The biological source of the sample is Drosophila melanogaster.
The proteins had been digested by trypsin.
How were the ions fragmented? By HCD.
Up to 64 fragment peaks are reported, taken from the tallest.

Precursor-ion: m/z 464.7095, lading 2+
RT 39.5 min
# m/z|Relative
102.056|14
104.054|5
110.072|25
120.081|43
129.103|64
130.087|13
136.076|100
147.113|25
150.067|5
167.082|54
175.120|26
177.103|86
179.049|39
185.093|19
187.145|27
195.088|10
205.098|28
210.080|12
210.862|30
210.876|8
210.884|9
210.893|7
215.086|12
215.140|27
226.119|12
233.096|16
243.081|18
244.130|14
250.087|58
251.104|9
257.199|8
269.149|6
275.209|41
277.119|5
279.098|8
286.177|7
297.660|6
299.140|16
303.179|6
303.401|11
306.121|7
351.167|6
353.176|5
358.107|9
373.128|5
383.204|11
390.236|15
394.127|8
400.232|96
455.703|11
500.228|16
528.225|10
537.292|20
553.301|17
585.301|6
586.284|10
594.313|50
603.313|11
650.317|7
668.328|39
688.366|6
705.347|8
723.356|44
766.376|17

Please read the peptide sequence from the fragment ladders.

From precursor m/z 464.7095 and charge 2+, the neutral mass comes to 927.404 Da.

y series, read from the C-terminus, beginning at water plus a proton (19.018):
y1 147.113: +128.095 = K
y2 275.209: +128.096 = K
y3 390.236: +115.027 = D
y4 553.301: +163.065 = Y
y5 668.328: +115.027 = D
From the final y ion to the whole peptide (MH+): 260.08 = tentatively E + M, order unknown

These singly charged ions give only part of the sequence: [260.08]DYDKK.

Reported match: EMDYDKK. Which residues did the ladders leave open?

260.08 = EM (calculated 260.083)
The whole peptide comes to 927.401 Da, against 927.404 measured.

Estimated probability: 99%
Peak identities: [(102.056, "a1"), (104.054, "imm M"), (129.103, "y1-H2O"), (130.087, "y1-NH3"), (136.076, "imm Y"), (147.113, "y1"), (233.096, "a2"), (243.081, "b2-H2O"), (257.199, "y2-H2O"), (275.209, "y2"), (358.107, "b3-H2O"), (390.236, "y3"), (394.127, "int. DYD"), (455.703, "parent-H2O 2+"), (553.301, "y4"), (650.317, "y5-H2O"), (668.328, "y5")]